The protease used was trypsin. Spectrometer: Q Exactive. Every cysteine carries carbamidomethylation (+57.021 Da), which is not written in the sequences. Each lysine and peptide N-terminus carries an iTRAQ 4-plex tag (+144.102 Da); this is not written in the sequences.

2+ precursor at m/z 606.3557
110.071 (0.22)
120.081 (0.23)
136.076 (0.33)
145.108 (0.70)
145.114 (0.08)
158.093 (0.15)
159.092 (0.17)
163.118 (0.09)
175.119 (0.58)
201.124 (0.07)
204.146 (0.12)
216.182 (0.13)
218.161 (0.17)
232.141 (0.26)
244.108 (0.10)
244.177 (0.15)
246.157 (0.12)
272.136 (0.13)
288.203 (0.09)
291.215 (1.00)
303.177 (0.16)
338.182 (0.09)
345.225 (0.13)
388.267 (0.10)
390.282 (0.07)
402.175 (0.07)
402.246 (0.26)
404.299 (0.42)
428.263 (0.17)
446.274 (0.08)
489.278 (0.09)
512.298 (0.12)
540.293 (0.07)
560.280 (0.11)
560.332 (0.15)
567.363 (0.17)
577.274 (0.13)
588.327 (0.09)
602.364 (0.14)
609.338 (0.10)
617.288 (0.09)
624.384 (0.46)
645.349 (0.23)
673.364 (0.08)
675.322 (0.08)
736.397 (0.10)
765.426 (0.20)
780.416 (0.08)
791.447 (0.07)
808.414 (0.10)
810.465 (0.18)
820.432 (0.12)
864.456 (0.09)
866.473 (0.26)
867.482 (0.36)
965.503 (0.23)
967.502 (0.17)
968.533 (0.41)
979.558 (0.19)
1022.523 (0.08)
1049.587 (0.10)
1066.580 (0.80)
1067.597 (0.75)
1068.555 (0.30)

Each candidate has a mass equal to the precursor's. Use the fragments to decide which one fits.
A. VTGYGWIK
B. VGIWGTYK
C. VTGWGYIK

Choice C, VTGWGYIK.

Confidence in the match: secure, 99%
What each peak is: Y immonium at 136.076, whole tag at 145.108, W immonium at 159.092, a1 at 216.182, b1 at 244.177, y1 at 291.215, b2 at 345.225, int TGWG at 402.175, b3 at 402.246, y2 at 404.299, a4 at 560.332, y3 at 567.363, b4 at 588.327, y4 at 624.384, b5 at 645.349, a6 at 780.416, b6 at 808.414, y5 at 810.465, y6 at 867.482, y7 at 968.533